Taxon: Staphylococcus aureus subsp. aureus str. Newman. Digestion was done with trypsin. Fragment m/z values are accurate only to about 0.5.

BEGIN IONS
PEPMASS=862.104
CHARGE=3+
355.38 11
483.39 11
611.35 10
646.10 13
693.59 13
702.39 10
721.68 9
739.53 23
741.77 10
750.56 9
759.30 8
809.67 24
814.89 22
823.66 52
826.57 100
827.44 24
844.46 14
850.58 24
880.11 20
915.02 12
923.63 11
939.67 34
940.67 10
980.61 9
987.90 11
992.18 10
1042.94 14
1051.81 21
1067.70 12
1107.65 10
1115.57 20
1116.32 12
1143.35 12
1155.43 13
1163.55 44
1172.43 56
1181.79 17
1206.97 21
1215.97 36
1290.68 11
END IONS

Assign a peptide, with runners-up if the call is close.
GVDNNK(+8)DQTYFLNQLSQQQLSK(+8) - 0.99

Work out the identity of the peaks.
355.38 is y(3); 483.39 is y(4); 611.35 is y(5); 739.53 is y(6); 826.57 is y(7); 939.67 is y(8); 1067.70 is y(9); 1181.79 is y(10); 721.68 is y(12)++; 980.61 is b(9); 1290.68 is b(11); 646.10 is b(11)++; 702.39 is b(12)++; 823.66 is b(14)++; 880.11 is b(15)++; 923.63 is b(16)++; 987.90 is b(17)++; 1051.81 is b(18)++; 1172.43 is b(20)++; 1215.97 is b(21)++; 693.59 is b(12)-H2O++; 750.56 is b(13)-H2O++; 1115.57 is b(19)++ or a(10); 827.44 is y(7) iso1; 940.67 is y(8) iso1